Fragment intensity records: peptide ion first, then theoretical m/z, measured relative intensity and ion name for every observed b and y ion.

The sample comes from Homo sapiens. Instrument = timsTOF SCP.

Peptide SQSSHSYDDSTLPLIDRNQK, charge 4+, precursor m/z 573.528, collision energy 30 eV
443.759 88 y7++
492.285 86 y8++
548.827 91 y9++
599.351 83 y10++
660.342 100 y5
700.381 61 y12++
757.894 50 y13++
773.426 28 y6
839.426 74 y14++
892.343 49 b8
983.563 57 y8
1631.755 6 b15

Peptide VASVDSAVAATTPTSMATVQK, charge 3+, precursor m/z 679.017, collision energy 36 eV
258.145 34 b3
374.240 39 y3
472.240 100 b5
475.287 63 y4
481.752 93 y9++
546.325 58 y5
559.272 40 b6
630.309 65 b7
677.365 53 y6
729.378 39 b8
764.397 35 y7
782.406 74 y16++
865.445 71 y8
962.498 68 y9

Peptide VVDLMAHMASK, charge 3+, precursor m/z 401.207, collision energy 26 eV
234.145 54 y2
287.144 60 y5++
305.182 42 y3
314.171 69 b3
388.183 65 y7++
436.222 63 y4
444.725 52 y8++
502.239 62 y9++
573.281 98 y5
644.318 100 y6
775.359 85 y7
888.443 66 y8
1003.470 23 y9

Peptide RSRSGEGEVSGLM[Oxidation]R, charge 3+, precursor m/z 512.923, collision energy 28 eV
337.172 15 b6++
435.238 13 y3
479.739 100 b9++
492.260 85 y4
523.255 45 b10++
579.292 93 y5
608.307 70 b12++
678.360 26 y6
681.825 52 b13++

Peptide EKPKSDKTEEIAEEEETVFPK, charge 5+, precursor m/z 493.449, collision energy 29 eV
244.166 55 y2
391.234 77 y3
425.221 18 y7++
490.302 51 y4
570.325 65 b5
586.793 100 b10++
591.350 77 y5
643.335 40 b11++
678.854 55 b12++
720.393 36 y6
743.375 54 b13++
807.896 46 b14++
813.446 45 b7

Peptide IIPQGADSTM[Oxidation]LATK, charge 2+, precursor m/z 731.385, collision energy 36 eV
319.198 100 y3
432.282 66 y4
509.308 41 b5
579.317 8 y5
680.365 48 y6
695.372 71 b7
767.397 89 y7
882.424 18 y8
953.461 83 y9
1010.482 34 y10
1138.541 18 y11
1235.594 34 y12

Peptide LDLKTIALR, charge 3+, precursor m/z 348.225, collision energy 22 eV
229.118 99 b2
288.203 81 y2
351.237 92 y6++
359.240 82 y3
571.345 94 b5
573.372 86 y5
684.429 61 b6
701.467 100 y6

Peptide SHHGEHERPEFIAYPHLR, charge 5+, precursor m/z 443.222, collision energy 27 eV
213.135 22 y3++
225.098 13 b2
261.661 21 y4++
288.203 49 y2
362.157 15 b3
378.711 15 y6++
419.179 17 b4
425.262 78 y3
485.716 16 b8++
522.315 100 y4
534.242 14 b9++
548.221 21 b5
598.763 24 b10++
672.297 21 b11++
685.280 14 b6
685.378 20 y5
728.839 16 b12++
756.415 21 y6
764.358 16 b13++
764.407 22 y12++
814.323 10 b7
869.499 11 y7
1016.568 6 y8
1145.610 9 y9
1196.519 7 b10

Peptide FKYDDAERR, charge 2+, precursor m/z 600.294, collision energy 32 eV
276.171 61 b2
331.220 100 y2
439.234 91 b3
531.300 84 y4
554.261 49 b4
646.327 94 y5
669.288 39 b5
740.325 45 b6
761.354 86 y6
869.368 50 b7
924.417 75 y7
1025.469 47 b8
1052.512 43 y8